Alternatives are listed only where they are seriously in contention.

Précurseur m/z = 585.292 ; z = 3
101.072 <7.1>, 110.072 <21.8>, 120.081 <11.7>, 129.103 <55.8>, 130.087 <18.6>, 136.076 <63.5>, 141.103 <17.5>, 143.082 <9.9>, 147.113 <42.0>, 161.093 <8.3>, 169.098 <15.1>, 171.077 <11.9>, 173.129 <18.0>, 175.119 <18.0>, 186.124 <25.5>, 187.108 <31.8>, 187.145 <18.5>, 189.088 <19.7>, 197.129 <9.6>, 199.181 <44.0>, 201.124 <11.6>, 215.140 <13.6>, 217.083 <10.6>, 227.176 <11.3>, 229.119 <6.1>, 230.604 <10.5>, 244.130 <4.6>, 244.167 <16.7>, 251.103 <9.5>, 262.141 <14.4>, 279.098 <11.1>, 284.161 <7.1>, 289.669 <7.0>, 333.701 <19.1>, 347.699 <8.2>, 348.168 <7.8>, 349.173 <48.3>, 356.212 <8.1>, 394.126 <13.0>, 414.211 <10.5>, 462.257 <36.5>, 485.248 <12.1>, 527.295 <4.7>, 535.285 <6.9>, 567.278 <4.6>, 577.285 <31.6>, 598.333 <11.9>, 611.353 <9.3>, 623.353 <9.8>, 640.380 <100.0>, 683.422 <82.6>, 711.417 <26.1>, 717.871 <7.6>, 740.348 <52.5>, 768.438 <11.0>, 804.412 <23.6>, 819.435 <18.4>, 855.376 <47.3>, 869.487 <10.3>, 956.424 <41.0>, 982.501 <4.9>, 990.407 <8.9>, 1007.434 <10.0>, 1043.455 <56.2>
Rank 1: LIK(cam)NNASTDYDLSDK
Estimated confidence: favoured
Neutral mass: 1752.854 Da
Assignments: b5 640.380; a6 683.422; Y immonium 136.076; y9 1043.455; y1-H2O 129.103; y6 740.348; y3 349.173; y7 855.376; a2 199.181; y1 147.113; y8 956.424; y4 462.257; y5 577.285; b6 711.417; internal ST 189.088; y1-NH3 130.087; internal LS-CO 173.129; y2 262.141; internal DYD 394.126; internal K(cam)NNA 485.248; internal ST-H2O 171.077; internal LS 201.124; b2 227.176; internal DY 279.098; internal TD 217.083; internal K(cam)NN 414.211; b5-NH3 623.353; internal DY-CO 251.103; internal ST-CO 161.093; b6-NH3^2 347.699; b6^2 356.212; internal DL 229.119; internal IK(cam)NN 527.295; y2-H2O 244.130

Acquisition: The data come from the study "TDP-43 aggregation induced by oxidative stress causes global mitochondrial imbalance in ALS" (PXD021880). Origin (species): Mus musculus. enzyme=trypsin. Instrument | Q Exactive HF. Fragment peaks have been charge-reduced to 1+ wherever their charge could be determined.